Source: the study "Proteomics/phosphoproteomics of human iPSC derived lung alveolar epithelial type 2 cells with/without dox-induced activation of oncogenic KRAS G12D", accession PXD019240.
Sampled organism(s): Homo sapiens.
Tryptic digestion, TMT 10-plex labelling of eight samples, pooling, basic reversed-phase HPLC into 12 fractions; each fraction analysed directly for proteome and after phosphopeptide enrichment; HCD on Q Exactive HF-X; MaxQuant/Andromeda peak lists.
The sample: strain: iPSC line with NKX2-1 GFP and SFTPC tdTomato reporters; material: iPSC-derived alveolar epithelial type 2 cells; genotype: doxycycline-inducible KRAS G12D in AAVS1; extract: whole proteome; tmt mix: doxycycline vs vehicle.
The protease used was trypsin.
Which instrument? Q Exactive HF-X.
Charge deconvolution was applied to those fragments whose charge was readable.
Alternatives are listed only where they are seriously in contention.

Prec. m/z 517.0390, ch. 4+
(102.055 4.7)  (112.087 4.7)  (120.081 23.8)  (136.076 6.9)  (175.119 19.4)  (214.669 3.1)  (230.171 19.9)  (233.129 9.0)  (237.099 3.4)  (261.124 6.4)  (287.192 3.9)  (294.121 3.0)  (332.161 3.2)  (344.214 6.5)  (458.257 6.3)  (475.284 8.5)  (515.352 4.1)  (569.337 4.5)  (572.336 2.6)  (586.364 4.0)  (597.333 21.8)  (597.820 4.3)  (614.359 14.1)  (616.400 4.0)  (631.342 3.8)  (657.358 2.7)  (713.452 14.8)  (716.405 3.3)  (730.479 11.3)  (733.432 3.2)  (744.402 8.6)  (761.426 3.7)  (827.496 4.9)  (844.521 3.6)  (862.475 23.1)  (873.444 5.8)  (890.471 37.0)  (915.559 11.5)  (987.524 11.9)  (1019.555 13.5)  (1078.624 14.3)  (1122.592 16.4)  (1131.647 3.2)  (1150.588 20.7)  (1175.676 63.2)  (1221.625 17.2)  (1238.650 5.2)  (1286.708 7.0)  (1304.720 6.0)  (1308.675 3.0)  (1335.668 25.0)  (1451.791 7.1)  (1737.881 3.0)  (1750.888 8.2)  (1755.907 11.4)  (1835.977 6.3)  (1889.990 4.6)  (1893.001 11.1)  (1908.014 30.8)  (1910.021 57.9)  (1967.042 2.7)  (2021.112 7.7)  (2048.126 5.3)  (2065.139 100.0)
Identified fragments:
102.055	immonium E
112.087	immonium R-NH3
120.081	immonium F
136.076	immonium Y
175.119	y1
230.171	cleaved tag
233.129	int(PY-CO)
261.124	int(PY)
287.192	b1
332.161	int(PYA)
344.214	b2
458.257	b3
515.352	y2-NH3
586.364	a4
597.333	b4-NH3
614.359	b4
616.400	y3-NH3
713.452	y4-NH3
730.479	y4
733.432	a5
744.402	b5-NH3
761.426	b5
827.496	y5-NH3
844.521	y5
862.475	a6
873.444	b6-NH3
890.471	b6
915.559	y6
987.524	b7
1078.624	y7
1122.592	a8
1150.588	b8
1175.676	y8
1221.625	b9
1286.708	y9-H2O
1304.720	y9
1335.668	b10
1451.791	y10
2065.139	parent
Top hit: [TMT6plex]-GGNRFEPYANPTK[TMT6plex]R
Probability correct: 99%
PTMs: a TMT 6/10/11-plex tag on the N-terminus and a TMT 6/10/11-plex tag on K13
Calculated monoisotopic mass: 2064.1271 Da
Explained intensity: 73%
Cleavages seen: 11 of 13
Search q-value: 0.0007
Protein: Heterogeneous nuclear ribonucleoprotein M (HNRNPM, P52272)
Precursor neutral mass: 2064.127 Da
Order taken from the database: P11-K13